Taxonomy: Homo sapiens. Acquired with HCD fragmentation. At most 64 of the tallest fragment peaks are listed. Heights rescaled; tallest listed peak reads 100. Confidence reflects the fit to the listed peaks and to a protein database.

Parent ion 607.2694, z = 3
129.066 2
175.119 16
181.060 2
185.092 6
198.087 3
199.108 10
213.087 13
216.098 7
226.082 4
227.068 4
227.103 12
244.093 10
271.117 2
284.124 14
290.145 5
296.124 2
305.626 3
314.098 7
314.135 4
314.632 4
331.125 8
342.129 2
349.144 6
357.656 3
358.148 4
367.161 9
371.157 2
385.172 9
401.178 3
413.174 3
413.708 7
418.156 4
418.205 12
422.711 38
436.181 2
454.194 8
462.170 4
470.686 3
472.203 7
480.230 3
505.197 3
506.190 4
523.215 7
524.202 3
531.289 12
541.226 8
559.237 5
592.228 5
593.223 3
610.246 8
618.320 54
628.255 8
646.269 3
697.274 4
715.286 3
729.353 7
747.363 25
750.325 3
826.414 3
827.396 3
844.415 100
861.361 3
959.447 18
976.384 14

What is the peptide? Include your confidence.
1. PN(+0.98)ATSSSSQDPESLQDR 99%

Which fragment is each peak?
y1 175.119 | a2 185.092 | int. SQ-H2O 198.087 | int. PE-CO 199.108 | b2 213.087 | int. SQ 216.098 | int. PE 227.103 | int. QD 244.093 | b3 284.124 | y2 290.145 | int. PES-H2O 296.124 | int. PES 314.135 | int. SQD 331.125 | int. DPE 342.129 | b4-H2O 367.161 | b4 385.172 | y3-NH3 401.178 | y7-H2O^2 413.708 | int. SSQD 418.156 | y3 418.205 | y7^2 422.711 | b5-H2O 454.194 | b5 472.203 | y8^2 480.230 | y4 531.289 | b6-H2O 541.226 | b6 559.237 | y5 618.320 | b7-H2O 628.255 | b7 646.269 | b8-H2O 715.286 | y6-H2O 729.353 | y6 747.363 | y7-NH3 827.396 | y7 844.415 | b9 861.361 | y8 959.447 | b10 976.384